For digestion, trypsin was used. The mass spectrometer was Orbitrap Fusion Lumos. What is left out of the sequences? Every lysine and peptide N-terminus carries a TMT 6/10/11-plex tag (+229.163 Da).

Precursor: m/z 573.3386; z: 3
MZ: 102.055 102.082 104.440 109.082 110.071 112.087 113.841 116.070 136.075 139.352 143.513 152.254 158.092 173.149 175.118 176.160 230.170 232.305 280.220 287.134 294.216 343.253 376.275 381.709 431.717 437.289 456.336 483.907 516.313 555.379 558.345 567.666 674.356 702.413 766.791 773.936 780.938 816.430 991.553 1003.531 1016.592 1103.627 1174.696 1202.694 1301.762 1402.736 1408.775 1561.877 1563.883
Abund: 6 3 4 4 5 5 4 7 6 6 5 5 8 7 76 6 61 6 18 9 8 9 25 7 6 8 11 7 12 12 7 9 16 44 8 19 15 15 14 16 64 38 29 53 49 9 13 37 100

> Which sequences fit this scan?
KQWDSVVLER (secure)

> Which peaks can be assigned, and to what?
175.118 y1, 516.313 y4, 702.413 y6, 1003.531 y8, 294.216 b1 2+, 1016.592 b4, 1103.627 b5, 1202.694 b6, 1301.762 b7, 158.092 y1-NH3, 287.134 y2-NH3, 1174.696 a6, 567.666 p-NH3 3+, 102.055 immonium E, 112.087 immonium R-NH3, 230.170 whole tag

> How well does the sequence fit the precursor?
Calc. m/z 573.3382, error +0.7 ppm.